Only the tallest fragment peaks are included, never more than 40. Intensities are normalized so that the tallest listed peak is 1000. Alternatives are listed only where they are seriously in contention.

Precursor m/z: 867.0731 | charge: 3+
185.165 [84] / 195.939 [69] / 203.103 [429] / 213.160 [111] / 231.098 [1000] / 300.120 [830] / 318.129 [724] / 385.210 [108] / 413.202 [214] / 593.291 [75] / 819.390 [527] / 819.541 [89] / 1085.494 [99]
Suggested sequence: TESLPGAHMREELNSQPEMWTR - 0.60
Observed mass: 2598.197 Da
Fragment annotation: 203.103 -> a2, 231.098 -> b2, 300.120 -> b3-H2O, 318.129 -> b3, 413.202 -> b4-H2O, 593.291 -> y4, 819.390 -> y6

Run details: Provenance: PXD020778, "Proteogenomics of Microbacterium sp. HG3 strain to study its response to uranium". The sample analysed here came from Microbacterium sp. Experimental condition: strain: HG3. Digestion protease: trypsin. Measurements were performed with Q Exactive HF as the instrument.